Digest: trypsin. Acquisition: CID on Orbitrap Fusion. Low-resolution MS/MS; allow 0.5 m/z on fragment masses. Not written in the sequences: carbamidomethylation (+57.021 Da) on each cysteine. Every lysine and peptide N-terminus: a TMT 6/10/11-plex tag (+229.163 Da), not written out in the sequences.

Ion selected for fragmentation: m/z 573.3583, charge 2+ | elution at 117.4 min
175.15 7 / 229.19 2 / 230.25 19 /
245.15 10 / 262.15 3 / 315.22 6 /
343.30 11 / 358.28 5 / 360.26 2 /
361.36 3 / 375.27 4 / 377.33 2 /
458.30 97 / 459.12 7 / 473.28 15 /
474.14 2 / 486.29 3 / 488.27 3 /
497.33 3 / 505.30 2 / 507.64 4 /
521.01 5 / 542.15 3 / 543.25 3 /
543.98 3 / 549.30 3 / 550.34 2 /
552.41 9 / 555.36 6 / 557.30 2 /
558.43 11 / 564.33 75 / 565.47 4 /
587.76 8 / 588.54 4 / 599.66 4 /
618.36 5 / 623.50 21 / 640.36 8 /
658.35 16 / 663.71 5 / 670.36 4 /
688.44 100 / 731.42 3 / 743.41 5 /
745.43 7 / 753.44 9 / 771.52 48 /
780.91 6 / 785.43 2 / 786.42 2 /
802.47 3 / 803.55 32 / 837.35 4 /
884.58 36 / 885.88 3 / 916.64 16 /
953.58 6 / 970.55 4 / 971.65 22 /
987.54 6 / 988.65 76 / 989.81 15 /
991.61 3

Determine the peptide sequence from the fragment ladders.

In neutral form, the 2+ precursor at m/z 573.3583 has a mass of 1144.702 Da.

Stepping through the y ions from the C-terminus, beginning from water plus a proton (19.018):
y1 175.15: +156.13 = R
y2 262.15: +87.00 = S
y3 375.27: +113.12 = L/I
y4 488.27: +113.00 = L/I
y6 688.44: +200.17 = tentatively A + E, or L/I + S, or T + V, order unknown
y7 803.55: +115.11 = D
Interval from the last y ion to the full peptide (MH+): 342.16 = L/I with the terminal +229.16

b series | from N-terminus | start H+ (1.007):
b1 343.30: +342.29 = L/I with the terminal +229.16
b2 458.30: +115.00 = D
b4 658.35: +200.05 = tentatively A + E, or L/I + S, or T + V, order unknown
b5 771.52: +113.17 = L/I
b6 884.58: +113.06 = L/I
b7 971.65: +87.07 = S
Spacing between the final b ion and MH+ minus water: 156.05 = R

Result: LD[200.05]LLSR, incomplete where a mass is shown. Read L as L or I.

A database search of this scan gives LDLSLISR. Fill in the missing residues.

- LS: calculated 200.116, observed 200.05
Whole peptide: calculated 1144.702 Da, measured 1144.702.

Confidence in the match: secure
Matched peaks: 175.15 (y1) | 245.15 (y2-NH3 or y4²⁺) | 262.15 (y2) | 315.22 (a1) | 343.30 (b1) | 358.28 (y3-NH3) | 375.27 (y3) | 458.30 (b2) | 459.12 (b2+i) | 488.27 (y4) | 557.30 (y5-H2O) | 558.43 (y5-NH3) | 564.33 (prec-H2O²⁺) | 640.36 (b4-H2O) | 658.35 (b4) | 670.36 (y6-H2O) | 688.44 (y6) | 753.44 (b5-H2O) | 771.52 (b5) | 785.43 (y7-H2O) | 786.42 (y7-NH3) | 803.55 (y7) | 884.58 (b6) | 953.58 (b7-H2O) | 971.65 (b7)